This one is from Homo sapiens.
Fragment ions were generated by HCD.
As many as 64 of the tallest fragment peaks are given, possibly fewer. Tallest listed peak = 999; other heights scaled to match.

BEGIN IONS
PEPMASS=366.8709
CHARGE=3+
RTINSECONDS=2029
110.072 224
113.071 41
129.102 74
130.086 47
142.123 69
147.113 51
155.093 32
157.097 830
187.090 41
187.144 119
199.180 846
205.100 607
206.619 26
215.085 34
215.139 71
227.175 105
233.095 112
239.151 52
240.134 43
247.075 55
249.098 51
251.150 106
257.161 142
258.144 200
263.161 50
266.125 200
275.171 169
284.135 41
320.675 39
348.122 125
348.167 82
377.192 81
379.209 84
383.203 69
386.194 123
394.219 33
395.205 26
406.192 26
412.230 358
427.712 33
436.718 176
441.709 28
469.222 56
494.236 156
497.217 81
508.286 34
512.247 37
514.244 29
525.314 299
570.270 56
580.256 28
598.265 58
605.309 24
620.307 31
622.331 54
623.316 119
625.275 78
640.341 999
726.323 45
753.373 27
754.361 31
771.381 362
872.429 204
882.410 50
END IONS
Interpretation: LITMDLHQK (0.50); or IITMDLHQK (0.50)
Mass alone cannot separate the I and L versions.
Explained peaks for the leading candidate: 110.072 (immonium H) | 129.102 (y1-H2O) | 130.086 (y1-NH3) | 147.113 (y1) | 187.144 (internal-IT-CO) | 199.180 (a2) | 205.100 (internal-TM-CO) | 206.619 (y3 2+) | 215.085 (internal-TM-H2O) | 215.139 (internal-IT) | 227.175 (b2) | 233.095 (internal-TM) | 247.075 (internal-MD) | 251.150 (internal-LH) | 257.161 (y2-H2O) | 258.144 (y2-NH3) | 263.161 (y4 2+) | 266.125 (internal-HQ) | 275.171 (y2) | 320.675 (y5 2+) | 348.122 (internal-TMD) | 377.192 (y6-H2O 2+) | 379.209 (internal-LHQ) | 386.194 (y6 2+) | 394.219 (y3-H2O) | 395.205 (y3-NH3) | 412.230 (y3) | 427.712 (y7-H2O 2+) | 436.718 (y7 2+) | 494.236 (internal-DLHQ) | 497.217 (internal-MDLH) | 508.286 (y4-NH3) | 525.314 (y4) | 622.331 (y5-H2O) | 623.316 (y5-NH3) | 640.341 (y5) | 753.373 (y6-H2O) | 754.361 (y6-NH3) | 771.381 (y6) | 872.429 (y7)